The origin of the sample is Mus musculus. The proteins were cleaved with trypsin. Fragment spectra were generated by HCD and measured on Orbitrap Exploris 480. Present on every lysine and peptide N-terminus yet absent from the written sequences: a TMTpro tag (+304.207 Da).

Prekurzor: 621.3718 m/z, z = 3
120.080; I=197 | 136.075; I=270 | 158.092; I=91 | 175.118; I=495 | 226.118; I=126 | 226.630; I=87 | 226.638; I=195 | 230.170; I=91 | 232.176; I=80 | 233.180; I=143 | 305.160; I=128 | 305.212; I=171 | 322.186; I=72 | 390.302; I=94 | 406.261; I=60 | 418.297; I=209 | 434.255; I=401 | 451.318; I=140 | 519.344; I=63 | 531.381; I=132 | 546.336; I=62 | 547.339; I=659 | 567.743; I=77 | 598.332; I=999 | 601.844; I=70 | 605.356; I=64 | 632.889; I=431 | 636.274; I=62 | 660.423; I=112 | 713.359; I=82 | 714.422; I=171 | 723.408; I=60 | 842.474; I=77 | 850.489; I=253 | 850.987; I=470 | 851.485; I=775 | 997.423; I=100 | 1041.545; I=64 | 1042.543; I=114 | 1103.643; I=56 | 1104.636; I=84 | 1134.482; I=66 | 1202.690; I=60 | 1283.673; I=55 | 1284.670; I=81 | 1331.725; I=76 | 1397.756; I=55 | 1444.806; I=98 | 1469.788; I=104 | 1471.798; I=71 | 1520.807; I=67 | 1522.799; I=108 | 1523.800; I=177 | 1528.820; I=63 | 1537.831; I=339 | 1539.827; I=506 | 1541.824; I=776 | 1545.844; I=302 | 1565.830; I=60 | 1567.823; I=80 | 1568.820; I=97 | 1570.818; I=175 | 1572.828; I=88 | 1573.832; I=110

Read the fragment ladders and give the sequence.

Given a precursor m/z of 621.3718 and a charge of 3+, the neutral mass equals 1861.094 Da.

y series, C-terminal end first, starting from the mass of water plus a proton (19.018):
y1 175.118: +156.100 = R
y2 322.186: +147.068 = F
y4 598.332: +276.146 = a gap that may be L/I + Y (this step gives no order)
y5 713.359: +115.027 = D
y7 1202.690: +489.331 = a gap that may be G + K(+304.21) (this step gives no order)
y8 1331.725: +129.035 = E
y9 1444.806: +113.081 = L/I
Final y -> MH+: 417.29 = L/I with the terminal +304.21

The b ions, taken from the N-terminus, build up from a proton (1.007):
b1 418.297: +417.290 = L/I with the terminal +304.21
b2 531.381: +113.084 = L/I
b3 660.423: +129.042 = E

Combined: LLE{489.331}D{276.146}FR. These steps give only the mass of each gap. Mass does not tell L from I, so L stands for either.

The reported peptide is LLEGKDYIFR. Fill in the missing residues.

Gap 489.331 -> GK[TMTpro] (489.324)
Gap 276.146 -> YI (276.147)
The peptide's calculated mass is 1861.096 Da.

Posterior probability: 0.99
Peak labels: 120.08 imm(F), 136.08 imm(Y), 158.09 y1-NH3, 175.12 y1, 305.16 y2-NH3, 305.21 whole tag, 322.19 y2, 390.30 a1, 418.30 b1, 531.38 b2, 598.33 y4, 601.84 y7++, 605.36 internal GKD, 632.89 b6++, 660.42 b3, 713.36 y5, 714.42 b7++, 1202.69 y7, 1331.73 y8, 1444.81 y9